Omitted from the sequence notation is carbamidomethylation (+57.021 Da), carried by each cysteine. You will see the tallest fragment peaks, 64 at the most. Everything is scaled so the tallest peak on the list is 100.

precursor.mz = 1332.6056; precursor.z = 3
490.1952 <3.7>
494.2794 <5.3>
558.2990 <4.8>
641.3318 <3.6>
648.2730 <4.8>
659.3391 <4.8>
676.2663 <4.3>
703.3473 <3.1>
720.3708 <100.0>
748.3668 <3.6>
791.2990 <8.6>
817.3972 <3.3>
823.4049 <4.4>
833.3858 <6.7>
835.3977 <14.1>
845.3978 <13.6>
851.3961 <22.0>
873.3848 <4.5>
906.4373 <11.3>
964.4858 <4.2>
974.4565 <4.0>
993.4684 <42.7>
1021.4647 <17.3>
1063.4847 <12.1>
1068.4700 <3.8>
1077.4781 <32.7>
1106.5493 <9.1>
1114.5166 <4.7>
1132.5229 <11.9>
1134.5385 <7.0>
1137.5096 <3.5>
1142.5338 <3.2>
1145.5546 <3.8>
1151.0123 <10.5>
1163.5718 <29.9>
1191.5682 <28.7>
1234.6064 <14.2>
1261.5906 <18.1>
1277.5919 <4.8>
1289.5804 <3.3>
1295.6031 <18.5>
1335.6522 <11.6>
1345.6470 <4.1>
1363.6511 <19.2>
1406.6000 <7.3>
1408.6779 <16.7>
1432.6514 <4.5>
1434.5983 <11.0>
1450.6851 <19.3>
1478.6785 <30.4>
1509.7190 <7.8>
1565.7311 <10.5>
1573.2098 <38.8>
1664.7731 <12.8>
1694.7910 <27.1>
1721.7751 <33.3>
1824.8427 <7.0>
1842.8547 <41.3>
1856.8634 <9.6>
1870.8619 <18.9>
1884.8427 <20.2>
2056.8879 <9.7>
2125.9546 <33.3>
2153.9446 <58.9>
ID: YLGPFSGEPPSYLTGEFPGDYGWDT[+27.9949]AGLSADPETFAR
Probability: 0.90
Runners-up: -
PTMs: formylation on T25 | Chemical formula: C184H251N41O60 | Precursor mass error: +2.5 ppm | Share of listed intensity explained: 69% | Cleavages seen: 21 of 36 | Measured neutral mass: 3994.795 Da
Marked peaks: 494.2794 y4; 720.3708 y6; 835.3977 y7; 906.4373 y8; 993.4684 y9; 1106.5493 y10; 1163.5718 y11; 1234.6064 y12; 1363.6511 y13; 1478.6785 y14; 1664.7731 y15; 1721.7751 y16; 1884.8427 y17; 2056.8879 y19; 2153.9446 y20; 1077.4781 y20²⁺; 1151.0123 y21²⁺; 1432.6514 y26²⁺; 1573.2098 y29²⁺; 851.3961 b8; 1132.5229 b11; 1295.6031 b12; 1408.6779 b13; 1509.7190 b14; 1842.8547 b17; 703.3473 y6-NH3; 817.3972 y7-H2O; 1145.5546 y11-H2O; 1345.6470 y13-H2O; 1068.4700 y20-H2O²⁺; 833.3858 b8-H2O; 1114.5166 b11-H2O; 1277.5919 b12-H2O; 1824.8427 b17-H2O; 823.4049 a8; 490.1952 int PGDYG; 659.3391 int PPSYLT

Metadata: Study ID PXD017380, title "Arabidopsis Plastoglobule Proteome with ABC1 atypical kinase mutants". Organism of origin: Arabidopsis thaliana. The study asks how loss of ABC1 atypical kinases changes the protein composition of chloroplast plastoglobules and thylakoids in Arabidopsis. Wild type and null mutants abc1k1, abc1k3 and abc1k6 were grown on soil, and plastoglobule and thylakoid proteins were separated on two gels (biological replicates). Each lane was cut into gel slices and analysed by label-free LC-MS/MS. The sample: strain: Col-0; time: 2.5 weeks growth; medium: soil, 16 hour photoperiod. Peptides were produced with trypsin as the protease. Run on Q Exactive.